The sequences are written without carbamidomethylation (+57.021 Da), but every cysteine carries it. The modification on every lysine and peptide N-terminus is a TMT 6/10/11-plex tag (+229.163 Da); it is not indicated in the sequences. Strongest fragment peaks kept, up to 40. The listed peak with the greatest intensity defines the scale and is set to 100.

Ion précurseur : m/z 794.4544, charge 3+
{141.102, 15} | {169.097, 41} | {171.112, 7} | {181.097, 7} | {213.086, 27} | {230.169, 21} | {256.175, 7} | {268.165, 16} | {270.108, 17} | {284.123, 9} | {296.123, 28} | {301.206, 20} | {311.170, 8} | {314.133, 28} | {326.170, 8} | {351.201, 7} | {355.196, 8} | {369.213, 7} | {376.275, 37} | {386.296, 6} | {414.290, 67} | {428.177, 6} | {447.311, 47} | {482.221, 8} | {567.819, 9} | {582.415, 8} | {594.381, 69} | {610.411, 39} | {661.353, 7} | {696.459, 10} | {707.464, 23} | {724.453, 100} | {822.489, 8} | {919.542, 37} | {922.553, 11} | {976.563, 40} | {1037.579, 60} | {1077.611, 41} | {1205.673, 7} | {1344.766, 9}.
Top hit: ALPVNPTDPAVTGPDIFAK, probability 0.99
PTMs: only the fixed ones
Chemical formula: C104[13C]8H179N23[15N]2O31
Monoisotopic mass: 2380.3408 Da
Explained intensity: 96%
Bond coverage: 15 of 18
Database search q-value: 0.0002
Protein's organism: Gallus gallus
Residues the ladder does not order: P3-V4, P6-T7, P9-A10
Ions assigned: 724.453 -> b5; 594.381 -> y3; 414.290 -> b2; 1037.579 -> b8; 447.311 -> y2; 1077.611 -> y8; 169.097 -> int(PA); 976.563 -> y7; 610.411 -> b4; 919.542 -> y6; 376.275 -> y1; 314.133 -> int(PTD); 296.123 -> int(PTD-H2O); 213.086 -> int(DP); 707.464 -> y4; 230.169 -> whole tag; 301.206 -> b1; 270.108 -> int(GPD); 268.165 -> int(PAV); 141.102 -> int(PA-CO); 922.553 -> b7; 696.459 -> a5; 284.123 -> int(DPA); 1344.766 -> y11; 355.196 -> int(VTGP); 326.170 -> int(PDI); 822.489 -> y5; 582.415 -> a4; 311.170 -> int(PVN); 482.221 -> int(PTDPA); 1205.673 -> b10; 369.213 -> int(PAVT); 171.112 -> int(AV); 386.296 -> a2; 428.177 -> int(NPTD)

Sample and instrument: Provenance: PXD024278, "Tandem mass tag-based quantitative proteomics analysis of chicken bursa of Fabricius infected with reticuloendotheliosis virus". The sample under study is from Gallus gallus. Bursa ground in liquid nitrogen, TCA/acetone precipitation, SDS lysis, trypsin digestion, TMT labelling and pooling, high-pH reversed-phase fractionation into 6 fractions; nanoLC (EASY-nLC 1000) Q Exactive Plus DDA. The sample: strain: specific-pathogen-free chicken; material: bursa of Fabricius; fraction: 5. Proteins were proteolysed with trypsin. Acquired on Q Exactive Plus with HCD.